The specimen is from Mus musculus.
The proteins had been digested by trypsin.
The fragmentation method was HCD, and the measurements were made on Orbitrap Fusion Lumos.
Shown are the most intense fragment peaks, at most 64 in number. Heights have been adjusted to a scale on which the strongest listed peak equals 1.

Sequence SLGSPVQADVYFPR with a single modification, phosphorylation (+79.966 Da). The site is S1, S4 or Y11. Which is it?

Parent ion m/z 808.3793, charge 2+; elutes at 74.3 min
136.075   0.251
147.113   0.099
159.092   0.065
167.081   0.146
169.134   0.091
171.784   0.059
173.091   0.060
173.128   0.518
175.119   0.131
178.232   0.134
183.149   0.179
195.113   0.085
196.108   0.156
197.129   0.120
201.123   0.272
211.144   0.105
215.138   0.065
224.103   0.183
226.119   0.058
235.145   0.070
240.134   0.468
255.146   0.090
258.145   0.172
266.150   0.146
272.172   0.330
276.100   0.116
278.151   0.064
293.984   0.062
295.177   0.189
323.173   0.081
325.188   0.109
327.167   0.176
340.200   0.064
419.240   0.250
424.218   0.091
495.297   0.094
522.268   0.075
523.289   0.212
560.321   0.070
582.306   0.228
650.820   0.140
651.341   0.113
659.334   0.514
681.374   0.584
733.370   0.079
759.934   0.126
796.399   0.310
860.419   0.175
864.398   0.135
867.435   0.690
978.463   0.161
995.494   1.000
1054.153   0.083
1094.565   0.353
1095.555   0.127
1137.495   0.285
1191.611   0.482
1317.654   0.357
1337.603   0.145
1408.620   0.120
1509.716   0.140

Take b2 at 201.123 and b3 at 258.145: this evidence fits S4 and not S1. There is a fit between y5 at 681.374, y7 at 867.435 and y8 at 995.494 and S4, and none between y5 at 681.374, y7 at 867.435 and y8 at 995.494 and Y11. The peptide is SLGS(ph)PVQADVYFPR, with the modification on S4.

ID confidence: very strong, 99%
What each peak is: 175.119 y1; 272.172 y2; 419.240 y3; 582.306 y4; 681.374 y5; 796.399 y6; 867.435 y7; 995.494 y8; 1094.565 y9; 1191.611 y10; 201.123 b2; 258.145 b3; 255.146 y2-NH3; 978.463 y8-NH3; 1317.654 y12-H3PO4; 659.334 y12-H3PO4 2+; 240.134 b3-H2O; 327.167 b4-H3PO4; 424.218 b5-H3PO4; 523.289 b6-H3PO4; 651.341 b7-H3PO4; 173.128 a2; 169.134 int. PV-CO; 197.129 int. PV; 325.188 int. PVQ; 136.075 immonium Y